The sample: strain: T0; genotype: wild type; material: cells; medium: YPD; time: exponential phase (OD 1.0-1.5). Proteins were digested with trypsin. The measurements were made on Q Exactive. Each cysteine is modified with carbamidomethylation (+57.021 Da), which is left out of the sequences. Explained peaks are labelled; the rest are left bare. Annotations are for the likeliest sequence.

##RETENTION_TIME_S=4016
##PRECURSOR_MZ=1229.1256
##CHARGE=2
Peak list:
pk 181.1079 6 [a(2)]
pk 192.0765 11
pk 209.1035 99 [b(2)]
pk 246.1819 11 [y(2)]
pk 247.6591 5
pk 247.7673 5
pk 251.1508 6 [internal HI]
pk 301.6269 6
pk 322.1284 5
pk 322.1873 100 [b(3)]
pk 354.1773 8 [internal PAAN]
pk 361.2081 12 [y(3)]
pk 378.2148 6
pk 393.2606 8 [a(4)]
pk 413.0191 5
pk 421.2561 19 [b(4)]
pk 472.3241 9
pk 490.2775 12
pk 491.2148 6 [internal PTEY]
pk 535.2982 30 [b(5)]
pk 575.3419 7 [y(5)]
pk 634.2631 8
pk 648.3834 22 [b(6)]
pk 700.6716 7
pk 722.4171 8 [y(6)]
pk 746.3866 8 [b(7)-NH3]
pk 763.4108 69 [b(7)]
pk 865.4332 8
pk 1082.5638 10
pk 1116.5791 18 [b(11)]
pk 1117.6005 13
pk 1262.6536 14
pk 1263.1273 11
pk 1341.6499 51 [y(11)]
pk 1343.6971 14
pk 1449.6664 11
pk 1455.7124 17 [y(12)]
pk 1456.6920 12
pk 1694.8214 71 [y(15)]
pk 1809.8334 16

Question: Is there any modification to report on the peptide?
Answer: The answer is no.

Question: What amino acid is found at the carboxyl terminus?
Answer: Lysine, symbol K.

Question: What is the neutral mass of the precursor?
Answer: Subtract 1.00728 from the m/z and multiply the result by 2: 2456.237 Da.

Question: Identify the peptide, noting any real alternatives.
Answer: {"AHIVNLDPAANPTEYEFTIDVK": "90%"}

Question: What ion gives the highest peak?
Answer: For m/z 322.1873, the assignment is b(3): the first 3 residues (AHI), charge 1+.

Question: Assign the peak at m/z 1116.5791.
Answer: That's b(11) at m/z 1116.5791, in other words the first 11 residues (AHIVNLDPAAN), charge 1+.

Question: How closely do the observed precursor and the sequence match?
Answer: Calculated m/z: 1229.1185; error: +5.8 ppm.

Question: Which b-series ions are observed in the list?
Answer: b2, b3, b4, b5, b6, b7 and b11.